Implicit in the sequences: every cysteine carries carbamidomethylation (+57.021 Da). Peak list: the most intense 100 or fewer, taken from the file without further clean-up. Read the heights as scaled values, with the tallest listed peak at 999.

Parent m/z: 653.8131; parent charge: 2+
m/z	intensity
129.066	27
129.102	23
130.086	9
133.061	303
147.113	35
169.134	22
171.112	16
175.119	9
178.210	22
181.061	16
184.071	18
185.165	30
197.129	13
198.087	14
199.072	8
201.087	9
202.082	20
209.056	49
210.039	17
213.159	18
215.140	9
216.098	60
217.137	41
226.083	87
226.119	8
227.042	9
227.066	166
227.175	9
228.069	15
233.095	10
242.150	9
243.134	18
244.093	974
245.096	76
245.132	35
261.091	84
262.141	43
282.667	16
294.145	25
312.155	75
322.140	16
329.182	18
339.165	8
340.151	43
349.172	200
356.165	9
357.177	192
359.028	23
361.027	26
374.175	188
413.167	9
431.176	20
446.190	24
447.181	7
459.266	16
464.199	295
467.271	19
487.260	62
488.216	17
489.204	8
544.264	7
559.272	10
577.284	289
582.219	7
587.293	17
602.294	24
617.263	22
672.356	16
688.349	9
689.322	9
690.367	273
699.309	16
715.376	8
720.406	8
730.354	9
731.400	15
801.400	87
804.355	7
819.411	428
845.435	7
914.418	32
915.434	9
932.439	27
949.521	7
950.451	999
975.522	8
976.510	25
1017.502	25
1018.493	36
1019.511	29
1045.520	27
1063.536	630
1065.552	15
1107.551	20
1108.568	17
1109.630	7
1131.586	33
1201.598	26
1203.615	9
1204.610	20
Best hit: DQIMEIIDSDK
Probability: 99%
Theoretical neutral mass: 1305.6122 Da | Precursor error: -0.4 ppm | Intensity explained: 81% | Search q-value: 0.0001 | Observed mass: 1305.612 Da | Order taken from the database: D1-Q2
Fragment ions: y1 = 147.113, y2 = 262.141, y3 = 349.172, y4 = 464.199, y5 = 577.284, y6 = 690.367, y7 = 819.411, y8 = 950.451, y9 = 1063.536, b2 = 244.093, b3 = 357.177, b4 = 488.216, b5 = 617.263, y1-H2O = 129.102, y1-NH3 = 130.086, y4-H2O = 446.190, y5-H2O = 559.272, y6-H2O = 672.356, y7-H2O = 801.400, y8-H2O = 932.439, y9-H2O = 1045.520, y10-H2O++ = 587.293, b2-H2O = 226.083, b2-NH3 = 227.066, b3-H2O = 339.165, b3-NH3 = 340.151, a2 = 216.098, a3 = 329.182, int(EI-CO) = 215.140, int(IM-CO) = 217.137, int(II) = 227.175, int(ME-CO) = 233.095, int(QI) = 242.150, int(EI) = 243.134, int(IM) = 245.132, int(ME) = 261.091, int(IME-H2O) = 356.165, int(IME) = 374.175, int(IDSD) = 431.176, int(IMEI) = 487.260, b2-NH3 iso1 = 228.069, b2 iso1 = 245.096

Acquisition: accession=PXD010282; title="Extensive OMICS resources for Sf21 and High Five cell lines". Species in the dataset: Spodoptera frugiperda and Trichoplusia ni. The sample: strain: High Five; material: cells; extract: tryptic peptides, high pH reversed-phase prefractionated; method: MaxQuant Andromeda peak list, HCD FTMS. Enzyme: trypsin. The peak lists were processed by MaxQuant, which moves fragments of known charge to their 1+ m/z.